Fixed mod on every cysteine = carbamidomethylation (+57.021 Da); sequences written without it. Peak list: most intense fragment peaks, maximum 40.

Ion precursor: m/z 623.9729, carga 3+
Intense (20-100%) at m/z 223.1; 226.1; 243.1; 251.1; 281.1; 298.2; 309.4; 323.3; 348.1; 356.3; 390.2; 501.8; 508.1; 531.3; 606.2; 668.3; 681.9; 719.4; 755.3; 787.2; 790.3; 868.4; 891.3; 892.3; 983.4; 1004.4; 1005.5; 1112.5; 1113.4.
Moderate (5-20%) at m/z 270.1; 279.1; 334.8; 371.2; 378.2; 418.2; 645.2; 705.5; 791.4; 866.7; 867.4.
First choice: HCPIHIEDISHLNER [secure]
Error: +0.9 ppm
Explained intensity: 55%
Bonds covered: 11 of 14
Protein match: Plipastatin synthase subunit C (ppsC, P39847)
Protein positions: 85-99
Protein's organism: Bacillus subtilis
Observed mass: 1868.897 Da
Peak annotations:
y(3)	418.2
y(4)	531.3
y(5)	668.3
y(6)	755.3
y(6)^2	378.2
y(7)	868.4
y(8)	983.4
y(9)	1112.5
y(11)^2	681.9
y(13)^2	787.2
y(14)^2	866.7
b(2)	298.2
b(4)	508.1
b(5)	645.2
b(5)^2	323.3
b(8)^2	501.8
a(2)	270.1
y(5)^2 or b(8)^3	334.8
y(9)+i	1113.4

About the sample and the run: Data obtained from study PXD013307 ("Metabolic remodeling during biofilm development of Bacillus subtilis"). Organism: Bacillus subtilis subsp. subtilis NCIB 3610 = ATCC 6051 = DSM 10. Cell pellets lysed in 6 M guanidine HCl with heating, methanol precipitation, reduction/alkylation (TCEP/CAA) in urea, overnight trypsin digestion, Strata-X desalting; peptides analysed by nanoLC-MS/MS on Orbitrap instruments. Conditions of this sample: strain: NCIB 3610; material: pellicle biofilm cells; time: 28 h. Digestion of the proteins employed trypsin. Peptides were fragmented with HCD. Fragments were measured at unit resolution, so match them within 0.5 m/z.